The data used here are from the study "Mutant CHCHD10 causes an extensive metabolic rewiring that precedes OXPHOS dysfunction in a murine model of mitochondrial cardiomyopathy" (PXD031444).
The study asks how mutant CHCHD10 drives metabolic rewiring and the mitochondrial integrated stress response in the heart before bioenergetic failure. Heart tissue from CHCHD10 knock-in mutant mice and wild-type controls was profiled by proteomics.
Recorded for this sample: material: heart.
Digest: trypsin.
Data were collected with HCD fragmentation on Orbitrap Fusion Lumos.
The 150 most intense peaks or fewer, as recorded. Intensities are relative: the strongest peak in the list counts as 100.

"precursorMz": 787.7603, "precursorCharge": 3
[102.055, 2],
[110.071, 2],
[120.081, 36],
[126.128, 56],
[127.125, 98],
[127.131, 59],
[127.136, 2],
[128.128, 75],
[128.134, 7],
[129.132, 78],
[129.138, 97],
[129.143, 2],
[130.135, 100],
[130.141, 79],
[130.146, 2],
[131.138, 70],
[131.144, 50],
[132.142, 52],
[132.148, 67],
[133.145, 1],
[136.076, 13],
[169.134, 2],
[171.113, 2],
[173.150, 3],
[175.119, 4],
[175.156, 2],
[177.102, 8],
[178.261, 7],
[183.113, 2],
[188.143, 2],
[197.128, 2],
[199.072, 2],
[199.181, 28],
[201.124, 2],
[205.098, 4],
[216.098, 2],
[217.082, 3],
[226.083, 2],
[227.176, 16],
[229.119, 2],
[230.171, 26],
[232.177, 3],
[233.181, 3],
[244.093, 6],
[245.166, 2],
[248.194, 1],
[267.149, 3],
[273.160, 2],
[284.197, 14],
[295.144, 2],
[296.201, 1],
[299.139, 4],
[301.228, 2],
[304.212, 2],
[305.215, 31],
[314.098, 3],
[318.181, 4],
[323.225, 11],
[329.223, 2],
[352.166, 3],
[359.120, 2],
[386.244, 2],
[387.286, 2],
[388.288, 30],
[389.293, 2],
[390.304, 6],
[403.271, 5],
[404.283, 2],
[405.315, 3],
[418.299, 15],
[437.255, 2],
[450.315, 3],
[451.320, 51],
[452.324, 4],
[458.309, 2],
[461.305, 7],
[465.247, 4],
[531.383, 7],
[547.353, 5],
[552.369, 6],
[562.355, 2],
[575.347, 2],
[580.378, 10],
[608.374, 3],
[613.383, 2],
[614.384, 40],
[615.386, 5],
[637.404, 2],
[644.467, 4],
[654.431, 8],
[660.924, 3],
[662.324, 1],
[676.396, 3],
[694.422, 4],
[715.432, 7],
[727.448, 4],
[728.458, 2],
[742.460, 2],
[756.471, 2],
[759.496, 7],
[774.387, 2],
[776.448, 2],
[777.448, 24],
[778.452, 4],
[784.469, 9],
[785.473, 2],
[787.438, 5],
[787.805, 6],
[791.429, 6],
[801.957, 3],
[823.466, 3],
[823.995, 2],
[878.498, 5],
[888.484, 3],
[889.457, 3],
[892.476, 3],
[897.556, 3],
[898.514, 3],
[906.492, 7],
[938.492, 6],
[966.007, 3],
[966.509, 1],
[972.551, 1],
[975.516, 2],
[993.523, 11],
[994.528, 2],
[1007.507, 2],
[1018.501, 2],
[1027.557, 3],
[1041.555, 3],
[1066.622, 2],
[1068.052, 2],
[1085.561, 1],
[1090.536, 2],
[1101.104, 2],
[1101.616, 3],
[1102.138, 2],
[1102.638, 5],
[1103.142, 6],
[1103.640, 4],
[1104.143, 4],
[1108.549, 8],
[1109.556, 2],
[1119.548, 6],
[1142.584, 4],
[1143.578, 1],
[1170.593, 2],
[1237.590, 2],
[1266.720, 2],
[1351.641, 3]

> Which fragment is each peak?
{"451.320": "y1", "614.384": "y2", "777.448": "y3", "906.492": "y4", "993.523": "y5", "1108.549": "y6", "1237.590": "y7", "1351.641": "y8", "892.476": "y9²⁺", "966.007": "y10²⁺", "1068.052": "y12²⁺", "227.176": "b2", "284.197": "b3", "888.484": "y4-H2O", "889.457": "y4-NH3", "975.516": "y5-H2O", "1090.536": "y6-H2O", "199.181": "a2", "171.113": "internal LG", "177.102": "internal GF-CO", "199.072": "internal SE-H2O", "205.098": "internal GF", "216.098": "internal NE-CO", "217.082": "internal SE", "226.083": "internal NE-H2O", "244.093": "internal NE", "267.149": "internal FF-CO", "295.144": "internal FF", "318.181": "internal LGF", "352.166": "internal GFF", "359.120": "internal NED", "465.247": "internal LGFF", "547.353": "internal K(+304.21)N", "580.378": "internal FK(+304.21)", "676.396": "internal K(+304.21)NE", "694.422": "internal FK(+304.21)N", "727.448": "internal FFK(+304.21)", "784.469": "internal GFFK(+304.21)", "823.466": "internal FK(+304.21)NE", "102.055": "immonium E", "120.081": "immonium F", "136.076": "immonium Y", "305.215": "cleaved tag", "126.128": "tag reporter", "127.125": "tag reporter", "127.131": "tag reporter", "127.136": "tag reporter", "128.128": "tag reporter", "128.134": "tag reporter", "129.132": "tag reporter", "129.138": "tag reporter", "129.143": "tag reporter", "130.135": "tag reporter", "130.141": "tag reporter", "130.146": "tag reporter", "131.138": "tag reporter", "131.144": "tag reporter", "132.142": "tag reporter", "132.148": "tag reporter", "133.145": "tag reporter", "452.324": "y1 isotope", "615.386": "y2 isotope", "728.458": "internal FFK(+304.21) isotope", "778.452": "y3 isotope", "785.473": "internal GFFK(+304.21) isotope", "966.509": "y10²⁺ isotope", "994.528": "y5 isotope", "1109.556": "y6 isotope"}

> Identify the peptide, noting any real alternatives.
1. LLGFFK(+304.21)NEDSEYYK(+304.21) (0.99)

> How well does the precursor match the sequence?
The calculated m/z equals 787.7589; accordingly, the error equals +1.7 ppm.

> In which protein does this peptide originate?
Calsequestrin-2 (Casq2, O09161), residues 167 to 180.